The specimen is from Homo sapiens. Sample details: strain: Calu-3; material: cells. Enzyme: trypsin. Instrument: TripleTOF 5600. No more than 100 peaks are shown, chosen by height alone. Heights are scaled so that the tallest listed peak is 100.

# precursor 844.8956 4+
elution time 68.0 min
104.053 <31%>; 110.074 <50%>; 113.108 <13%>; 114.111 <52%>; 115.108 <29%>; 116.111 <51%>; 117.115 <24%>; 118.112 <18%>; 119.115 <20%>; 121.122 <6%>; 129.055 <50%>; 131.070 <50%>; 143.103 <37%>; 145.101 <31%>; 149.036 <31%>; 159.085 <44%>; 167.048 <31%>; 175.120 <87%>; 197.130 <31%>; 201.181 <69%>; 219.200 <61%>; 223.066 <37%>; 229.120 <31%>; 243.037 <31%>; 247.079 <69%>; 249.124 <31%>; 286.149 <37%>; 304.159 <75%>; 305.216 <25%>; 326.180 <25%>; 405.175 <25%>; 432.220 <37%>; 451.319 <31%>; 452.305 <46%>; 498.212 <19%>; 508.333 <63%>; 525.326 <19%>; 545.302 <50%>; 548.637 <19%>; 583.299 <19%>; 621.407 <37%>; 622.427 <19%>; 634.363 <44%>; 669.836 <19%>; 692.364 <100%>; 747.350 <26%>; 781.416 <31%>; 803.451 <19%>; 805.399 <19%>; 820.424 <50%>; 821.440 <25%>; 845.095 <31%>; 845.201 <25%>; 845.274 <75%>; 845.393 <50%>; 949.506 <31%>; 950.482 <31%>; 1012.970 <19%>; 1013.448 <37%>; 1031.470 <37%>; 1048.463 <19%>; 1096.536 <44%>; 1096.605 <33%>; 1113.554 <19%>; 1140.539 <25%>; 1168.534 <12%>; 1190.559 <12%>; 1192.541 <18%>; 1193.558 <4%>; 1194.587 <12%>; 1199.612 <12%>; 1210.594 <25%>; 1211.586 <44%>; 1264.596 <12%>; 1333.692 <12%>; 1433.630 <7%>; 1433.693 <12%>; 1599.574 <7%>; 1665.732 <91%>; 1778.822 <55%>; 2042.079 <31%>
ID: [iTRAQ8plex]-FTLDC[Methylthio]THPVEDGIMDAANFEQFLQER, probability 0.99
Mods: an iTRAQ 8-plex tag on the N-terminus and methylthio (MMTS) blocking on C5
Precursor error: +0.5 ppm
Intensity explained: 44%
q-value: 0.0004
From protein: Large ribosomal subunit protein eL22 (RPL22, P35268)
Residues: 21-46
Observed mass: 3375.553 Da
Order not fixed by the main ion series: F1-T6, P8-E10, D11-G12, M14-D15, F19-E20
Interpreted peaks: 104.053 = Imm-M; 110.074 = Imm-H; 113.108 = reporter; 114.111 = reporter; 115.108 = reporter; 116.111 = reporter; 117.115 = reporter; 118.112 = reporter; 119.115 = reporter; 121.122 = reporter; 175.120 = y1; 286.149 = y2-18; 304.159 = y2; 405.175 = internal-FEQ; 432.220 = y3; 498.212 = internal-PVEDG; 525.326 = a2; 545.302 = y4; 692.364 = y5; 747.350 = b10^2; 820.424 = y6; 1012.970 = b15^2; 1013.448 = b6-18; 1031.470 = b6; 1048.463 = b16^2; 1096.536 = y8; 1140.539 = a7; 1168.534 = b7; 1192.541 = y9-18; 1210.594 = y9; 1264.596 = y10-17; 1665.732 = b12; 1778.822 = b13